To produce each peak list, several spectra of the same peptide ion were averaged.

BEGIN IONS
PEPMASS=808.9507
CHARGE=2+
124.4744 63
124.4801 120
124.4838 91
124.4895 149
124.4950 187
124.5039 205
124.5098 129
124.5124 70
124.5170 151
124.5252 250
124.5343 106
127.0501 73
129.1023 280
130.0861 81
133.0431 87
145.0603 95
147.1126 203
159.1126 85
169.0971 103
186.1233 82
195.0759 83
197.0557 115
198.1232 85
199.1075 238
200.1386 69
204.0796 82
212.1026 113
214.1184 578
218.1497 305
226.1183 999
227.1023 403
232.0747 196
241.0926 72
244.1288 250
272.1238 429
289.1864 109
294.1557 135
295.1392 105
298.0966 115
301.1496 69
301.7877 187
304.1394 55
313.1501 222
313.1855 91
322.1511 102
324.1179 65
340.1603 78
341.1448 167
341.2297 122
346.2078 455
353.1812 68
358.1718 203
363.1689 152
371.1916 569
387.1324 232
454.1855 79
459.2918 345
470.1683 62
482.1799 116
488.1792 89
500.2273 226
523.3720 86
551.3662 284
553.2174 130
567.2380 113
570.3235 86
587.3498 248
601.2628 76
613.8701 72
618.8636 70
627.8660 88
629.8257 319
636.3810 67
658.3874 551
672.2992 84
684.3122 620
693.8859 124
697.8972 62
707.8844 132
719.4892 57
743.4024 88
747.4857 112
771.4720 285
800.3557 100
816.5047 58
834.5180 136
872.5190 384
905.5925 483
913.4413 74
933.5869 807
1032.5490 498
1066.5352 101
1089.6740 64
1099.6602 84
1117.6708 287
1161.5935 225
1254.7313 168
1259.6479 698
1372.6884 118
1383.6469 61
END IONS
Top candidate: RALPLPVSVPSHC(+57.02)AL
Confidence in the match: 99%
Other candidates: none in contention
Modified residues: carbamidomethylation on C13
Chemical formula: C72H121N21O19S
Monoisotopic mass: 1615.8868 Da
Share of listed intensity explained: 28%
Protein: Malonyl CoA-acyl carrier protein transacylase (fabD, P0AAI9)
Taxon: Escherichia coli
Assigned peaks: {"imm C(cam)": 133.0431, "PSH-H2O internal": 304.1394, "PSH internal": 322.1511, "b3": 341.2297, "y3": 363.1689, "SVPS internal": 371.1916, "PSHC(+57.02) internal": 482.1799, "y4": 500.2273, "a5": 523.3720, "b5": 551.3662, "PSHC(+57.02)A internal": 553.2174, "b12-H2O++": 618.8636, "b12++": 627.8660, "y6": 684.3122, "b13++": 707.8844, "a7": 719.4892, "b14++": 743.4024, "b7": 747.4857, "b8-H2O": 816.5047, "b8": 834.5180, "a9": 905.5925, "b9": 933.5869, "y10": 1066.5352, "a11": 1089.6740, "b11-H2O": 1099.6602, "b11": 1117.6708, "b12": 1254.7313}

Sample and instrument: Biological source: Escherichia coli. Precursor fragmentation: HCD.